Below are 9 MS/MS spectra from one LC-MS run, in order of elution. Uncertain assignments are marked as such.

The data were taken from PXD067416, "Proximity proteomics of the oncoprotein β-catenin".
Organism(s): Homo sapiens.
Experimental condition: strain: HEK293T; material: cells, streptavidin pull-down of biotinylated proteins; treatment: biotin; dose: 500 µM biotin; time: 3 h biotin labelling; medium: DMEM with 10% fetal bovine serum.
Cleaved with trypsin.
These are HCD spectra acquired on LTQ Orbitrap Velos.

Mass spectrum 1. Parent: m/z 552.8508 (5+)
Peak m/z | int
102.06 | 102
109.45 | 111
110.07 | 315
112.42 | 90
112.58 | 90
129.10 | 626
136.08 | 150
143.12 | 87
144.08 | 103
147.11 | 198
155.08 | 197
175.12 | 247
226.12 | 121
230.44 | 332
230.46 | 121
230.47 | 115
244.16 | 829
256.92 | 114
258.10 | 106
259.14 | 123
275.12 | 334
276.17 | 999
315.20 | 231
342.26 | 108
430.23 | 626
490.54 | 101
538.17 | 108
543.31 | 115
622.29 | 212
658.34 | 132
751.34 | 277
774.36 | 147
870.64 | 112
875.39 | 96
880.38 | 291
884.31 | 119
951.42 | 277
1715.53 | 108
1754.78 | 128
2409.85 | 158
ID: HHYDSDEKSETRENGVTDDLDAPK selected as M+2 (prob. 55%); or HHYDSDEKSETREN(deam)GVTDDLDAPK selected as M+1 (prob. 30%)
Taxon: Homo sapiens | Observed mass: 2759.218 Da (M+2 peak)
Fragment matches, assuming the first: [(147.11, "y1"), (244.16, "y2"), (315.20, "y3"), (430.23, "y4"), (543.31, "y5"), (658.34, "y6"), (275.12, "b2"), (884.31, "b7"), (129.10, "y1-H2O"), (102.06, "E immonium"), (110.07, "H immonium"), (136.08, "Y immonium")]

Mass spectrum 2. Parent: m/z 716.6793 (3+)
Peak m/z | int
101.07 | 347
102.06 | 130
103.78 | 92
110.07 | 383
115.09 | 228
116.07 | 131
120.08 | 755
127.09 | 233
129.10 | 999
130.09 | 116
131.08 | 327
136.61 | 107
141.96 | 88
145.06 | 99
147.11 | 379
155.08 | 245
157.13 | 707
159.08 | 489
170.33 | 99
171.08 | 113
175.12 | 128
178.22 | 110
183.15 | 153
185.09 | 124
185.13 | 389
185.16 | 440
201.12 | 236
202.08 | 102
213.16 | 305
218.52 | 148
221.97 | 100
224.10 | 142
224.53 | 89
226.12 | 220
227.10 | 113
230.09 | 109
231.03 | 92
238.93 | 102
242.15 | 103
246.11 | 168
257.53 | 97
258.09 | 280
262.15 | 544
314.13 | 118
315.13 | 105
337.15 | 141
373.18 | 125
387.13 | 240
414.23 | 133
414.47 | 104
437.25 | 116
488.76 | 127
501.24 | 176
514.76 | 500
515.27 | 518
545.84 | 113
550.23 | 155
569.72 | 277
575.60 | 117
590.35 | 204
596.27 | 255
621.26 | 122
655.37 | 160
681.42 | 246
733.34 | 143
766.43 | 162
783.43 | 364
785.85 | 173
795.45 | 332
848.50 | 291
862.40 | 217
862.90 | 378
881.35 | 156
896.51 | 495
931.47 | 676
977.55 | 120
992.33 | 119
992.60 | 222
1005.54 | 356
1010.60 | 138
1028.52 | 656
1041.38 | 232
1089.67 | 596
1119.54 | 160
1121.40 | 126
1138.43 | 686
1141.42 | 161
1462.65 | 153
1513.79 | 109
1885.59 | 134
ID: ALGSPTKQLLPC(cam)EMAC(cam)NEK selected as M+1 (prob. 99%)
Matched intensity: 30% | Taxon: Homo sapiens | Observed mass: 2147.016 Da (M+1 peak) | Order not fixed by the main ion series: A1-L2, S4-K7, E13-M14, C16-E18
Fragment matches: [(147.11, "y1"), (550.23, "y4"), (621.26, "y5"), (881.35, "y7"), (1041.38, "y8"), (1138.43, "y9"), (569.72, "y9^2"), (185.13, "b2"), (242.15, "b3"), (655.37, "b7"), (783.43, "b8"), (896.51, "b9"), (129.10, "y1-H2O"), (130.09, "y1-NH3"), (1121.40, "y9-NH3"), (157.13, "a2"), (387.13, "int(PC(cam)E)"), (414.23, "int(SPTK)"), (681.42, "int(PTKQLL)"), (101.07, "Q immonium"), (102.06, "E immonium")]

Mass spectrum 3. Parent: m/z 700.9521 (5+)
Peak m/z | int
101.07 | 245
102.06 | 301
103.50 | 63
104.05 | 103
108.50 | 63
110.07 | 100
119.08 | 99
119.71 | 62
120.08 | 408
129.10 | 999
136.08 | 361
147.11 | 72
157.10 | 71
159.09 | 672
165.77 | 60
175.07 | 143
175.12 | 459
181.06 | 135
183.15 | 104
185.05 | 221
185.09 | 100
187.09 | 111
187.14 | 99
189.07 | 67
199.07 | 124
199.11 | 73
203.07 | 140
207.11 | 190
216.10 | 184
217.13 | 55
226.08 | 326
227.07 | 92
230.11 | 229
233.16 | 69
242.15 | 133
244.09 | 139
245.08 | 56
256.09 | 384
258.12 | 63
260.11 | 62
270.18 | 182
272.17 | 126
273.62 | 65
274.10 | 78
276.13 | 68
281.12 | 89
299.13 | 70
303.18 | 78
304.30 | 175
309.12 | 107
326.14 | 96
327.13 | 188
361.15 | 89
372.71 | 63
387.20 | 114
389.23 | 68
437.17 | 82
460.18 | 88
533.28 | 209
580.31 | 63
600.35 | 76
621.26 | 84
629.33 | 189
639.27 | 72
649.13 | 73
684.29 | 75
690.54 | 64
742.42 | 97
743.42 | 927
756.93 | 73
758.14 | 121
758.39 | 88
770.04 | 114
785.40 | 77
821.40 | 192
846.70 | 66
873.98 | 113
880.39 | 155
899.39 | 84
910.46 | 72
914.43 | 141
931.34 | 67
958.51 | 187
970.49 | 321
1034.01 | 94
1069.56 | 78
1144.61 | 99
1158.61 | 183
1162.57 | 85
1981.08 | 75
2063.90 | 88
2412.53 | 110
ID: ENTQTTIKLFQEC(cam)C(cam)PHSTDRVVLIGGKPDR selected as M+1 (prob. 85%)
Matched intensity: 32% | Taxon: Homo sapiens | Observed mass: 3499.724 Da (M+1 peak) | Order not fixed by the main ion series: E1-N2, T3-F10, Q11-E12, P15-H16, S17-L23, G25-K27, P28-D29
Fragment matches: [(175.12, "y1"), (387.20, "y3"), (629.33, "y6"), (742.42, "y7"), (756.93, "y14^2"), (873.98, "y16^2"), (1034.01, "y18^2"), (1162.57, "y20^2"), (244.09, "b2"), (226.08, "b2-H2O"), (227.07, "b2-NH3"), (327.13, "b3-H2O"), (1158.61, "b10-H2O"), (102.06, "a1"), (216.10, "a2"), (326.14, "int(HST)"), (101.07, "Q immonium"), (110.07, "H immonium"), (120.08, "F immonium"), (743.42, "y7 iso1")]

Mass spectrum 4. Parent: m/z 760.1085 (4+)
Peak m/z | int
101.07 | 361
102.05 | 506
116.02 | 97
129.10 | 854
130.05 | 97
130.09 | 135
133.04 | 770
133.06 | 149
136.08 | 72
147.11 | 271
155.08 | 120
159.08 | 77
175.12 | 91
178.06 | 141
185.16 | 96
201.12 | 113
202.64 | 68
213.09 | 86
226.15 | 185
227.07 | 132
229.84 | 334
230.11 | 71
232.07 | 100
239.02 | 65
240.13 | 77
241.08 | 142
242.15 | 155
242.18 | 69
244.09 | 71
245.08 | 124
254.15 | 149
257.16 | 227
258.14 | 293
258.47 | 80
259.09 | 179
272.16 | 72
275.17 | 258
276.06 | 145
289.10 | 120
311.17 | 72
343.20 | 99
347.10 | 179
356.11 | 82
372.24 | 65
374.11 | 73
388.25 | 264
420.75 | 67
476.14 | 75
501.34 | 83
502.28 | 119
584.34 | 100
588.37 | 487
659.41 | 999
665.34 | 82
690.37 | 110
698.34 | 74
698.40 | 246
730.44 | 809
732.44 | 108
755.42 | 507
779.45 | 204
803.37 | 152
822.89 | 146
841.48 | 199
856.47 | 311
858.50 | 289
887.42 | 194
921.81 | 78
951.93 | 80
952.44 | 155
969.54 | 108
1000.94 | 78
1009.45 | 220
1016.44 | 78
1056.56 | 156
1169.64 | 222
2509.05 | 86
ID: IKENQKTDVLC(cam)ADEEEDC(cam)QAASLLQK selected as M+2 (prob. 99%)
Matched intensity: 62% | Taxon: Homo sapiens | Observed mass: 3036.405 Da (M+2 peak) | Order not fixed by the main ion series: I1-K2, E3-V9, A12-E14
Fragment matches: [(147.11, "y1"), (275.17, "y2"), (388.25, "y3"), (501.34, "y4"), (588.37, "y5"), (659.41, "y6"), (730.44, "y7"), (858.50, "y8"), (242.18, "b2"), (1056.56, "b9"), (1169.64, "b10"), (665.34, "b11^2"), (822.89, "b14^2"), (887.42, "b15^2"), (951.93, "b16^2"), (1009.45, "b17^2"), (129.10, "y1-H2O"), (130.09, "y1-NH3"), (257.16, "y2-H2O"), (258.14, "y2-NH3"), (841.48, "y8-NH3"), (420.75, "y8-H2O^2"), (1000.94, "b17-NH3^2"), (230.11, "int(AAS)"), (254.15, "int(ASL-H2O)"), (272.16, "int(ASL)"), (343.20, "int(AASL)"), (347.10, "int(C(cam)AD)"), (356.11, "int(DEE-H2O)"), (374.11, "int(DEE)"), (476.14, "int(C(cam)ADE)"), (101.07, "Q immonium"), (102.05, "E immonium"), (133.04, "C(cam) immonium"), (952.44, "b16^2 iso1")]

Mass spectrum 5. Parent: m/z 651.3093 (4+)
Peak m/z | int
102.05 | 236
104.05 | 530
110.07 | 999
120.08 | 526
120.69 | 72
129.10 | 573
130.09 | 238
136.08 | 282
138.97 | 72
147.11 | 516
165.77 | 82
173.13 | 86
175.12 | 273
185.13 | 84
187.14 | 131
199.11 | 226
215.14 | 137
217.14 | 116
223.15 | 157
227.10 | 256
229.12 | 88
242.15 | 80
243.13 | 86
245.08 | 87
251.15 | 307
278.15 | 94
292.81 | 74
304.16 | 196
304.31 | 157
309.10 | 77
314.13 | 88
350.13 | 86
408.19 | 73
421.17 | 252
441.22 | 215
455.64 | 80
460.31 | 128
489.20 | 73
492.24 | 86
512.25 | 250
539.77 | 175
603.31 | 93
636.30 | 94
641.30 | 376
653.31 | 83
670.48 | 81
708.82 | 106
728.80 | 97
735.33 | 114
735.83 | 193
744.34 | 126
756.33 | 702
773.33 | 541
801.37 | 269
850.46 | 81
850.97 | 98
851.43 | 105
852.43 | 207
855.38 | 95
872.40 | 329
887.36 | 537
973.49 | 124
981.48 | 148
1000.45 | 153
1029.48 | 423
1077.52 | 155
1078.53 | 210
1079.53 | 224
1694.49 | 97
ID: ESLREADLDHYSAIIMDEAHER selected as M+2 (prob. 99%)
Matched intensity: 45% | Taxon: Homo sapiens | Observed mass: 2601.208 Da (M+2 peak) | Order not fixed by the main ion series: E1-D7, L8-D9, H10-Y11
Fragment matches: [(175.12, "y1"), (304.16, "y2"), (441.22, "y3"), (512.25, "y4"), (641.30, "y5"), (756.33, "y6"), (887.36, "y7"), (1000.45, "y8"), (636.30, "y11^2"), (801.37, "b7"), (1029.48, "b9"), (708.82, "b12^2"), (744.34, "b13^2"), (735.33, "b13-H2O^2"), (735.83, "b13-NH3^2"), (102.05, "a1"), (185.13, "int(AI)"), (229.12, "int(DL)"), (245.08, "int(DE)"), (489.20, "int(IMDE)"), (104.05, "M immonium"), (110.07, "H immonium"), (136.08, "Y immonium")]

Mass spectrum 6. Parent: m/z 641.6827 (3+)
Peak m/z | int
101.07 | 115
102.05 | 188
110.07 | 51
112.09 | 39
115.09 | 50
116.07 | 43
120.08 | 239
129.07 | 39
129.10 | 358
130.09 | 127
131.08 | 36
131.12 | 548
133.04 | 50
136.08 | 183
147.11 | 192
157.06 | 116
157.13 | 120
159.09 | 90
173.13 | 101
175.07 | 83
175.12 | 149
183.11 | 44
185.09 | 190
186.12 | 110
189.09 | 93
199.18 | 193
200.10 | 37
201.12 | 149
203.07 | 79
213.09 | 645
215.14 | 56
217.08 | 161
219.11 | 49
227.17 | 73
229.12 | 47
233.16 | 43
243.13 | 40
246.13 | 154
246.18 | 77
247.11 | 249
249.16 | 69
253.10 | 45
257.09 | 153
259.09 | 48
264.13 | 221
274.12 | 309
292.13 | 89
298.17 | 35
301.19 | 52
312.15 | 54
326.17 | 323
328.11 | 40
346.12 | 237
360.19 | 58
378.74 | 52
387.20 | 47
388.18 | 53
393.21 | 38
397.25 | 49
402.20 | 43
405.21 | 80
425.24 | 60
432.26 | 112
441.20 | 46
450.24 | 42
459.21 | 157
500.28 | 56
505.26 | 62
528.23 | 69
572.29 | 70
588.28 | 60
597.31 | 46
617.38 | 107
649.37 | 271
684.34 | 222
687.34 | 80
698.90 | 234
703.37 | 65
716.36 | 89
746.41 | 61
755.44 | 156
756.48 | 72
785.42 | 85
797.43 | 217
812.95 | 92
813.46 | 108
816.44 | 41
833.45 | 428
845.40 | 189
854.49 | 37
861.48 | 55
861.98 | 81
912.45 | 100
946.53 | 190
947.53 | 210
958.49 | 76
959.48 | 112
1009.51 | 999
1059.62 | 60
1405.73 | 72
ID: QYIISEELISEGKWVK selected as M+1 (prob. 99%)
Matched intensity: 34% | Taxon: Homo sapiens | Observed mass: 1922.026 Da (M+1 peak) | Order not fixed by the main ion series: Q1-Y2, I4-E7, G12-K13
Fragment matches: [(147.11, "y1"), (246.18, "y2"), (432.26, "y3"), (617.38, "y5"), (746.41, "y6"), (833.45, "y7"), (946.53, "y8"), (1059.62, "y9"), (292.13, "b2"), (405.21, "b3"), (129.10, "y1-H2O"), (130.09, "y1-NH3"), (274.12, "b2-H2O"), (387.20, "b3-H2O"), (388.18, "b3-NH3"), (500.28, "b4-H2O"), (716.36, "b6-H2O"), (845.40, "b7-H2O"), (958.49, "b8-H2O"), (101.07, "a1"), (264.13, "a2"), (328.11, "int(SEE-H2O)"), (346.12, "int(SEE)"), (402.20, "int(SEGK)"), (459.21, "int(ISEE)"), (102.05, "E immonium"), (136.08, "Y immonium"), (159.09, "W immonium"), (947.53, "y8 iso1"), (959.48, "b8-H2O iso1")]

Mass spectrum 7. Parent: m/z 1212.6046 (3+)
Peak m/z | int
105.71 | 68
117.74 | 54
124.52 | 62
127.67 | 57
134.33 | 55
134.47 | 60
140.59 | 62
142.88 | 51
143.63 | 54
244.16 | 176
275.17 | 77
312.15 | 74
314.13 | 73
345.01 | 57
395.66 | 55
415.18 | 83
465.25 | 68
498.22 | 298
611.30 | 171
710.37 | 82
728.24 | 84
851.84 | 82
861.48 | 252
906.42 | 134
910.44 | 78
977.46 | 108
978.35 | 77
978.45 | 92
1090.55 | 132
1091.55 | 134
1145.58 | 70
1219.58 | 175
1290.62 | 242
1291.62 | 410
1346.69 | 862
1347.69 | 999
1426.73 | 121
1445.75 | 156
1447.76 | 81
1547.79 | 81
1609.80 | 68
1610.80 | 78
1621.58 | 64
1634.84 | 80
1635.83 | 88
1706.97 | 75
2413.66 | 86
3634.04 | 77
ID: YRC(cam)GQQLAIEAPVDADLVSTVPESATPAALAYAGK selected as M+3 (prob. 90%)
Matched intensity: 65% | Taxon: Homo sapiens | Observed mass: 3634.792 Da (M+3 peak) | Order not fixed by the main ion series: Y1-L7, P12-T20, P22-T26, P27-Y32, A33-K35
Fragment matches: [(275.17, "y3"), (861.48, "y9"), (1346.69, "y14"), (1445.75, "y15"), (906.42, "b7"), (977.46, "b8"), (1090.55, "b9"), (1219.58, "b10"), (1290.62, "b11"), (1291.62, "b24-H2O^2"), (312.15, "int(PVD)"), (314.13, "int(PES)"), (415.18, "int(DADL)"), (498.22, "int(PVDAD)"), (611.30, "int(PVDADL)"), (1091.55, "b9 iso1"), (1347.69, "y14 iso1")]

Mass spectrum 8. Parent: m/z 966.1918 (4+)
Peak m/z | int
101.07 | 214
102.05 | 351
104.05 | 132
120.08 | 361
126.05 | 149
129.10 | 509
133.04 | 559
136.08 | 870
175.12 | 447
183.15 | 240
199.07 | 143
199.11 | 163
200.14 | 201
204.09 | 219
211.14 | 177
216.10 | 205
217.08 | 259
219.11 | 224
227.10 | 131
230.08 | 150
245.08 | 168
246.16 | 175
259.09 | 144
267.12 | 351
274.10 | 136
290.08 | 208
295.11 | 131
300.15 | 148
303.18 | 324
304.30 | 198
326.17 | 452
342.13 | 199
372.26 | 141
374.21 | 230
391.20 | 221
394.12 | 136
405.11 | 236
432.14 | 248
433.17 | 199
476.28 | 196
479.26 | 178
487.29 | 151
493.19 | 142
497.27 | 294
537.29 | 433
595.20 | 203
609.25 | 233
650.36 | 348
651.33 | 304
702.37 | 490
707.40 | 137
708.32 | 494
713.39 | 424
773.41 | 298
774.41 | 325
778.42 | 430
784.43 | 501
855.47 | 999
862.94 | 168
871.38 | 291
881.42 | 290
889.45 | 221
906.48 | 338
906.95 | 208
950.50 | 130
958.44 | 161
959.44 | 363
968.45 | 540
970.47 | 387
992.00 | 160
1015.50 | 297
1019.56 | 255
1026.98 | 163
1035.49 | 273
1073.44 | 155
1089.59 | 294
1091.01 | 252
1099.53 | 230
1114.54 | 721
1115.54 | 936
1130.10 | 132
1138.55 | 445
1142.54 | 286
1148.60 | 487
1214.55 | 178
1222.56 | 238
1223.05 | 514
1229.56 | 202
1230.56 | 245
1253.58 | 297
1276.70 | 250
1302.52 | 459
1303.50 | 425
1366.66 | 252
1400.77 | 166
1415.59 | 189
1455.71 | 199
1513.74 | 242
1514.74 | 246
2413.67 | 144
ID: NIRLSEAAC(cam)EDEDSASEGLGELFLDGLSTENPHGAR selected as M+2 (prob. 90%)
Matched intensity: 31% | Taxon: Homo sapiens | Observed mass: 3860.738 Da (M+2 peak) | Order not fixed by the main ion series: N1-E6, E10-E17, G18-L19, G20-L22, G26-L27, T29-E30, P32-H33
Fragment matches: [(175.12, "y1"), (246.16, "y2"), (303.18, "y3"), (537.29, "y5"), (651.33, "y6"), (326.17, "y6^2"), (881.42, "y8"), (968.45, "y9"), (1138.55, "y11"), (1253.58, "y12"), (1366.66, "y13"), (1513.74, "y14"), (906.95, "y17^2"), (992.00, "y19^2"), (713.39, "b6"), (784.43, "b7"), (855.47, "b8"), (1015.50, "b9"), (200.14, "a2"), (274.10, "int(DSA)"), (300.15, "int(EGL)"), (405.11, "int(C(cam)ED)"), (102.05, "E immonium"), (120.08, "F immonium"), (133.04, "C(cam) immonium"), (1514.74, "y14 iso1")]

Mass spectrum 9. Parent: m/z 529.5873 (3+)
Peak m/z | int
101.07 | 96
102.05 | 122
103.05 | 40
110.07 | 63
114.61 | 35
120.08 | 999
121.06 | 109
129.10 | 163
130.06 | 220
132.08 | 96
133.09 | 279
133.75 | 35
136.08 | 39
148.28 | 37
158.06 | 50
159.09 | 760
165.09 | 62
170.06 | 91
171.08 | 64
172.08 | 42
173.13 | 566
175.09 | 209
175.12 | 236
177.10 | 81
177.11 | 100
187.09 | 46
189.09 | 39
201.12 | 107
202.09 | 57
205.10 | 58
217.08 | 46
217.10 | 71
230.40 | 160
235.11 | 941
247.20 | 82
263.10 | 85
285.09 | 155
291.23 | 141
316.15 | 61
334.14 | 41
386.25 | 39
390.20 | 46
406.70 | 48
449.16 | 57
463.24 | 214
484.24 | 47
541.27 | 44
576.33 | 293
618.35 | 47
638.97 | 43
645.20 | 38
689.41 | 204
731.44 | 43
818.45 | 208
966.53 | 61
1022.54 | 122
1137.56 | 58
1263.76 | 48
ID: DFWDGFEIIC(cam)KR selected as M+1 (prob. 99%)
Matched intensity: 54% | Taxon: Homo sapiens | Observed mass: 1585.740 Da (M+1 peak) | Order not fixed by the main ion series: D1-F2, G5-F6, C10-K11
Fragment matches: [(175.12, "y1"), (463.24, "y3"), (576.33, "y4"), (689.41, "y5"), (818.45, "y6"), (1022.54, "y8"), (1137.56, "y9"), (263.10, "b2"), (235.11, "a2"), (177.10, "int(GF-CO)"), (205.10, "int(GF)"), (334.14, "int(GFE)"), (390.20, "int(FEI)"), (449.16, "int(DGFE)"), (102.05, "E immonium"), (120.08, "F immonium"), (159.09, "W immonium")]